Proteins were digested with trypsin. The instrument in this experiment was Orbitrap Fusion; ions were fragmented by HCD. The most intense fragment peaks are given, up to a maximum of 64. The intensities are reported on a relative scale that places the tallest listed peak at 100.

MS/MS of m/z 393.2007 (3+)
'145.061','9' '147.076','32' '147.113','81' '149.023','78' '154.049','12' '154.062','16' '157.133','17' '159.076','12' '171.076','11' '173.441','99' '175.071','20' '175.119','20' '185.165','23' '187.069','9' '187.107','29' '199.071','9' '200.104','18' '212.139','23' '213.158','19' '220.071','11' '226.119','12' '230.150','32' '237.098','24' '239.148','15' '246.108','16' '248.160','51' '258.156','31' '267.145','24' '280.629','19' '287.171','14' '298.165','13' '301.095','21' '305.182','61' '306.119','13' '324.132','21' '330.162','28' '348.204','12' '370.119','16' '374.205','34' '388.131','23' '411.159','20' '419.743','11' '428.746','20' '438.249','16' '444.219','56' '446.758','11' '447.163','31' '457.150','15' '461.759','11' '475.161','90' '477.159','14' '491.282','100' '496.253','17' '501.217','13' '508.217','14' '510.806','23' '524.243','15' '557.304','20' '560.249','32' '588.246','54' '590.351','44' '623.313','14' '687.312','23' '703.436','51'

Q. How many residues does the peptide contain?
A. 11 residues in total.

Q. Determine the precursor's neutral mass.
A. It comes to 1176.580 Da, via (m/z − 1.00728) × 3.

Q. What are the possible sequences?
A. SSM(+15.99)H(+15.99)LVVSGTK (90%)

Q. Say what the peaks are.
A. SG internal at 145.061 | a2 at 147.076 | y1 at 147.113 | GT internal at 159.076 | b2 at 175.071 | LV-28 internal at 185.165 | VS internal at 187.107 | LV internal at 213.158 | y2-18 at 230.150 | H(+15.99)L-28 internal at 239.148 | SGT internal at 246.108 | y2 at 248.160 | H(+15.99)L internal at 267.145 | y3-18 at 287.171 | M(+15.99)H(+15.99) internal at 301.095 | y3 at 305.182 | SM(+15.99)H(+15.99)-18 internal at 370.119 | y4-18 at 374.205 | SM(+15.99)H(+15.99) internal at 388.131 | b4-64 at 411.159 | y8-18^2 at 419.743 | y8^2 at 428.746 | a4 at 447.163 | b4-18 at 457.150 | b4 at 475.161 | y5 at 491.282 | SM(+15.99)H(+15.99)L internal at 501.217 | b5-64 at 524.243 | a5 at 560.249 | b5 at 588.246 | y6 at 590.351 | b6-64 at 623.313 | b6 at 687.312 | y7 at 703.436

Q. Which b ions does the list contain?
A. b2, b4, b5 and b6.

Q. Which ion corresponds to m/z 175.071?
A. Assignment for m/z 175.071: b2, i.e. the first 2 residues (SS), charge 1+.

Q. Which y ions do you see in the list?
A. y1, y2, y3, y5, y6, y7 and y8.